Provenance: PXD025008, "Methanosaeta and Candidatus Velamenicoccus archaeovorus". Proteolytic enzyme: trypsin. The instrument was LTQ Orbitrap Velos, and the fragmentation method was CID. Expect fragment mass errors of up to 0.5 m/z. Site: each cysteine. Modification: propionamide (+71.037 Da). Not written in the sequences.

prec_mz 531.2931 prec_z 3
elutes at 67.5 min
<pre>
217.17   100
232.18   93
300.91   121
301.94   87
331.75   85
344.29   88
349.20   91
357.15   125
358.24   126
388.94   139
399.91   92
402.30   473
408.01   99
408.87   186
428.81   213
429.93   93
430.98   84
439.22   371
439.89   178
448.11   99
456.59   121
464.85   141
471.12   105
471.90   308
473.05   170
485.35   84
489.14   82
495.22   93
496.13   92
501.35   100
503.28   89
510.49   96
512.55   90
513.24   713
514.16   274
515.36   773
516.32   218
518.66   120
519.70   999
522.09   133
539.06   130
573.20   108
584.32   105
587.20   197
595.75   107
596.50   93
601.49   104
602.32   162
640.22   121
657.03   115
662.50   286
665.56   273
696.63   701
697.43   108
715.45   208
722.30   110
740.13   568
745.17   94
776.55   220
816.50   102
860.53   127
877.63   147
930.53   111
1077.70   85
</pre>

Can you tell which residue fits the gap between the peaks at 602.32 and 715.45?
The distance between the peaks is 113.13, which fits the residue mass of leucine or isoleucine (L/I), 113.08.

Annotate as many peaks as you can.
y4 515.36, y3 402.30, y7 2+ 439.22, y5 662.50, y6 776.55, y4 13C 516.32, b6 715.45, b7 2+ 408.87, b5 602.32, y7 877.63, y6 2+ 388.94, y7-NH3 860.53, b6 2+ 358.24, b8 930.53, b5-H2O 584.32, b7 816.50, b4 501.35, a2 217.17, b7-H2O 2+ 399.91, y5 2+ 331.75

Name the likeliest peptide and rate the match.
MLQQTLTNFINLR 0.99